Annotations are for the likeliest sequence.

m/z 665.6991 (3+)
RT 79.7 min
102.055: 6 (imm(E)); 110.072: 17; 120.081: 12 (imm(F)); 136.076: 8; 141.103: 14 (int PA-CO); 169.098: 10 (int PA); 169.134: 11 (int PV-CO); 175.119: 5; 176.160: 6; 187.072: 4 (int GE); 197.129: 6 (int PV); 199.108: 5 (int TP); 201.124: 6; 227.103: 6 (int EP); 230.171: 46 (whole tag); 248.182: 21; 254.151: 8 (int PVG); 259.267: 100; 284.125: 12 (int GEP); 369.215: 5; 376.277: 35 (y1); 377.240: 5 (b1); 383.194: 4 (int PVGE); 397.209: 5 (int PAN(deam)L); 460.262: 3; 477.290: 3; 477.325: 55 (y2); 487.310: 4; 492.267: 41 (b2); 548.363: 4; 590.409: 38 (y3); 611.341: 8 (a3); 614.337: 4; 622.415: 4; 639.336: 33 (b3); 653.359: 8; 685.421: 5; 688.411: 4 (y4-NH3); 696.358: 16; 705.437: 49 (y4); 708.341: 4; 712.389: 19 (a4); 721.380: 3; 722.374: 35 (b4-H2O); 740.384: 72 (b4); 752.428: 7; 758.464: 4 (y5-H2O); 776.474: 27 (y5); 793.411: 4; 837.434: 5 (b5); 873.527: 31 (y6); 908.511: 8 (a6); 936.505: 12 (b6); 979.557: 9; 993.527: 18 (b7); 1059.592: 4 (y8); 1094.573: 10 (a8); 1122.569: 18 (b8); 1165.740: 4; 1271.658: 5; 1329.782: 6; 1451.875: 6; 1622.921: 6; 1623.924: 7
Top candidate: (tmt)-FDFTPVGEPAN(deam)LTK(tmt) (99%)
PTMs: a TMT 6/10/11-plex tag on the N-terminus, deamidation on N11 and a TMT 6/10/11-plex tag on K14
Chemical formula: C87[13C]8H145N17[15N]2O27
Error: -0.6 ppm
Share of listed intensity explained: 71%
Backbone bonds with an ion: 13 of 13
Species: Bacillus subtilis
Precursor neutral mass: 1994.075 Da

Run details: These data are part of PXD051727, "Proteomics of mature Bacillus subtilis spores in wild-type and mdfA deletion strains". The sample comes from Bacillus subtilis PY79. The study asks how metabolic differentiation during sporulation, which depends on the mdfA (yjbA) gene, affects the proteome of mature Bacillus subtilis spores. Wild-type and mdfA deletion spores were labelled with two TMT10plex tags (129C and 130N), combined, and split into eight high-pH reversed-phase fractions. Spores lysed in 8 M urea, reduced with TCEP, alkylated with chloroacetamide, digested with LysC and trypsin, C18 desalted, TMT10plex labelled, high-pH reversed-phase fractionated into 8 fractions; nano-UPLC C18 with Orbitrap Fusion Lumos HCD data-dependent acquisition. Experimental condition: strain: PY79; material: mature spores; extract: high pH reversed-phase peptide fraction; fraction: 4. Proteolytic enzyme: trypsin.